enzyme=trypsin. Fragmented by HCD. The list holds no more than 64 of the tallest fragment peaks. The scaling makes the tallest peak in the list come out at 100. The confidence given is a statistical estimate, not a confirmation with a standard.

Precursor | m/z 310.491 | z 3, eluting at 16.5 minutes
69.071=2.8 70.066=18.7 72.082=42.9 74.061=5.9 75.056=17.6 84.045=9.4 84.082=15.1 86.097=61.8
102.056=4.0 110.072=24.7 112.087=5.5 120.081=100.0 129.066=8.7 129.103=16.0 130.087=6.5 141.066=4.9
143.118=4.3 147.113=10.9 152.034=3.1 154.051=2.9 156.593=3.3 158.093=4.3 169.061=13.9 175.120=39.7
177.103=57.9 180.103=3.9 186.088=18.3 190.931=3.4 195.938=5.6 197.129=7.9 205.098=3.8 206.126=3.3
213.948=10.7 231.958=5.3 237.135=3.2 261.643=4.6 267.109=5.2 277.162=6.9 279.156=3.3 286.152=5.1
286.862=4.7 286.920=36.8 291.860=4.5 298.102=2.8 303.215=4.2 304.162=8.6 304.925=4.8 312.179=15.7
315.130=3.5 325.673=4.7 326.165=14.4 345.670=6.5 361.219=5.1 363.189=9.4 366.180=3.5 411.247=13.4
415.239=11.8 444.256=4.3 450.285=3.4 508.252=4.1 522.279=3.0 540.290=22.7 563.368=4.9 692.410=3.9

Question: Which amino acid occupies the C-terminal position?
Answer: R, arginine.

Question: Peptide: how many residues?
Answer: It has 8 residues.

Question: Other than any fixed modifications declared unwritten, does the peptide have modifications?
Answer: No modifications to list.

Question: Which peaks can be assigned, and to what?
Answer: {"imm(V)": 72.082, "imm(E-H2O)": 84.045, "imm(E)": 102.056, "imm(H)": 110.072, "imm(R-NH3)": 112.087, "imm(F)": 120.081, "y2++": 156.593, "y1-NH3+": 158.093, "y1+": 175.120, "a2+": 177.103, "GQ internal": 186.088, "b2+": 205.098, "y3++": 206.126, "VH internal": 237.135, "y4-H2O++": 261.643, "y2+": 312.179, "GQE internal": 315.130, "y5-H2O++": 325.673, "y5-NH3++": 326.165, "y6++": 363.189, "EVH internal": 366.180, "y3+": 411.247, "y4-H2O+": 522.279, "y4+": 540.290}

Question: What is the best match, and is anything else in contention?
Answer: {"GFGQEVHR": 0.98}

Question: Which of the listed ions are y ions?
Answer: y1, y2, y3, y4 and y6.

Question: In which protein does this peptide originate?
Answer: SR-related and CTD-associated factor 8 (SCAF8, Q9UPN6), residues 1140 to 1147.

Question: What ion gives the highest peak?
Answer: m/z 120.081 is assigned as imm(F), that is, the immonium ion of phenylalanine.

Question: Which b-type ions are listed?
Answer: b2.